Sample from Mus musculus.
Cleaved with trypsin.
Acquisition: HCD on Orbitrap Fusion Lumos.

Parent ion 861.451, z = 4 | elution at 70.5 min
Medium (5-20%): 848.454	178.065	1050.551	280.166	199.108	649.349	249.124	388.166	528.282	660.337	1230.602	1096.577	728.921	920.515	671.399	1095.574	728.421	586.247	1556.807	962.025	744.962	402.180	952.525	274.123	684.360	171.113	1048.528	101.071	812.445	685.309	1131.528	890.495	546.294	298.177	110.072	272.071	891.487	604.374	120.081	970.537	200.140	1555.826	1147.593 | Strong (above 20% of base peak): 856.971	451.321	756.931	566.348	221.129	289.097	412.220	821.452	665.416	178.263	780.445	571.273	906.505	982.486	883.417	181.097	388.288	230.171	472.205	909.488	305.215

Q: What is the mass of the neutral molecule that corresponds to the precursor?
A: Multiplying (m/z − 1.00728) by 4 gives a neutral mass of 3441.775 Da.

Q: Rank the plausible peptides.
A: TFPTVNPSTGEVIC(cam)QVAEGNK(tmtpro)EDVDK(tmtpro)
Assignment confidence: 0.99
Could also be: none

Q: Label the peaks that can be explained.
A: 101.071 = immonium Q; 120.081 = immonium F; 171.113 = VA internal; 181.097 = PT-H2O internal; 199.108 = PT internal; 221.129 = a2; 249.124 = b2; 274.123 = IC(cam) internal; 280.166 = PTV-H2O internal; 289.097 = C(cam)Q internal; 298.177 = PTV internal; 305.215 = whole tag; 388.166 = C(cam)QV internal; 402.180 = IC(cam)Q internal; 412.220 = PTVN internal; 451.321 = y1; 472.205 = PSTGE internal; 528.282 = b5-H2O; 546.294 = b5; 566.348 = y2; 571.273 = PSTGEV internal; 604.374 = GNK(tmtpro) internal; 660.337 = b6; 665.416 = y3; 671.399 = y6²⁺; 728.421 = y7²⁺; 728.921 = y7²⁺ M+1; 756.931 = y8²⁺; 780.445 = y4; 812.445 = y9-H2O²⁺; 821.452 = y9²⁺; 848.454 = y10-NH3²⁺; 856.971 = y10²⁺; 906.505 = y11²⁺; 909.488 = y5; 962.025 = y12-NH3²⁺; 970.537 = y12²⁺; 1050.551 = y13²⁺; 1131.528 = b11; 1230.602 = b12

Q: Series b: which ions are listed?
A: b2, b5, b6, b11 and b12.

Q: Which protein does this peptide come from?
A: Aldehyde dehydrogenase, mitochondrial (Aldh2, P47738), residues 55 to 80.

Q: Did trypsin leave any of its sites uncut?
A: The sequence shows 1: after K21.